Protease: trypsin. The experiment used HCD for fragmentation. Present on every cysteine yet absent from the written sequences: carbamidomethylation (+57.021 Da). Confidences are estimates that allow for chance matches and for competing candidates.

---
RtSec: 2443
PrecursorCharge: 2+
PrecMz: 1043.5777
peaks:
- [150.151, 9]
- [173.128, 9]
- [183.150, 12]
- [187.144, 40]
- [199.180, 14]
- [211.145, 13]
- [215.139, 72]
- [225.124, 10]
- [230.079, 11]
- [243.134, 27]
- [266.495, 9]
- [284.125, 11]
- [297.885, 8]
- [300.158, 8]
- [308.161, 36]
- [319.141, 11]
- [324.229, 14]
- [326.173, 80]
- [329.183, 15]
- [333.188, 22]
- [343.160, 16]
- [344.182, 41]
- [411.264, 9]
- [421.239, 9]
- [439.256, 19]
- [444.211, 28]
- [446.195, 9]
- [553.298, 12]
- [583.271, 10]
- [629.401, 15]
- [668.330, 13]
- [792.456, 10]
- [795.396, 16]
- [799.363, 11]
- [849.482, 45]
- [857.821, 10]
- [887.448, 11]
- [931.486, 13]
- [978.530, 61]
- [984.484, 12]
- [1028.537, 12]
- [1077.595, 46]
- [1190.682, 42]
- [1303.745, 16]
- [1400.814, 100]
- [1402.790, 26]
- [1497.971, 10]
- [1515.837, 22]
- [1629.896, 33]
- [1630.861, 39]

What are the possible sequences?
EITINDPILVEGYQQIIK
Conf.: almost certain, 99%

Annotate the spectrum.
y12 at 1400.81, b3-H2O at 326.17, a2 at 215.14, y8 at 978.53, y9 at 1077.60, y7 at 849.48, y10 at 1190.68, b3 at 344.18, y14 at 1629.90, int(TIND) at 444.21, b2 at 243.13, y13 at 1515.84, b4-H2O at 439.26, int(IND) at 343.16, y11 at 1303.75, y5 at 629.40, int(TIN) at 329.18, int(PIL) at 324.23, b6-H2O at 668.33, int(PI) at 211.15, int(PI-CO) at 183.15, b5-H2O at 553.30, int(ND) at 230.08, y6 at 792.46, b2-H2O at 225.12

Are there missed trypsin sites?
Count: 0.